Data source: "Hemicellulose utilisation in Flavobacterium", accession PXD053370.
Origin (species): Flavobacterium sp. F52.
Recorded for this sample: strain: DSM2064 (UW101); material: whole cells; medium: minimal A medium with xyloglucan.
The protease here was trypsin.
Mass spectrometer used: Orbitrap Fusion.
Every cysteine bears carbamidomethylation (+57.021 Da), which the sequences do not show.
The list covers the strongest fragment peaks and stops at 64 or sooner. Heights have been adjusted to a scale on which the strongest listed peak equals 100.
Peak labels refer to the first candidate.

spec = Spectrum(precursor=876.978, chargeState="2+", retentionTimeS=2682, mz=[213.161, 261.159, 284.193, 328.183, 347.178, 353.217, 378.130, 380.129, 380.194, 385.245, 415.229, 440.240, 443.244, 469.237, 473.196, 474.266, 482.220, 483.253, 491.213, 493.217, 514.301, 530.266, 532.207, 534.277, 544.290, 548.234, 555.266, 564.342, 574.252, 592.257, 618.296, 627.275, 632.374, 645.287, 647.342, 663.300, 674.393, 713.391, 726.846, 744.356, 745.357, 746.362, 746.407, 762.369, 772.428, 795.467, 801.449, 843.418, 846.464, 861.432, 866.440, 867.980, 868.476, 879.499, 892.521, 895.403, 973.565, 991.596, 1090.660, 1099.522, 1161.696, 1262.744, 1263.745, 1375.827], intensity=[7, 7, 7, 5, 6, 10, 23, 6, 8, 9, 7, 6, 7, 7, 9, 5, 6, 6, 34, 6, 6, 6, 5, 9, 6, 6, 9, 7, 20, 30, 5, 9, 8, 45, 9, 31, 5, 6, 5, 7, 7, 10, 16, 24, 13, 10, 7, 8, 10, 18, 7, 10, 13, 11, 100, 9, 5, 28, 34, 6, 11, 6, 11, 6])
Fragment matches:
- y7, 795.467
- y8 +P, 892.521
- y9 +V, 991.596
- y10 +V, 1090.660
- y11 +A, 1161.696
- y12 +T, 1262.744
- y13 +L, 1375.827
- b3 +DDF, 378.130
- b4 +L, 491.213
- b5 +T, 592.257
- b6 +A, 663.300
- b7 +V, 762.369
- b8 +V, 861.432
- b4-H2O, 473.196
- b5-H2O, 574.252
- b6-H2O, 645.287
- b7-H2O, 744.356
- b8-H2O, 843.418
- precursor-H2O^2, 867.980
- precursor-NH3^2, 868.476
- int. LV, 213.161
- int. FL, 261.159
- int. EHL, 380.194
- int. LTAV, 385.245
Peptide call: DDFLTAVVPAVEHLVK (0.90)
Modifications: none
Monoisotopic mass: 1751.9458 Da
Intensity explained: 62%
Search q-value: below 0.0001
Order not fixed by the main ion series: D1-F3, A10-K16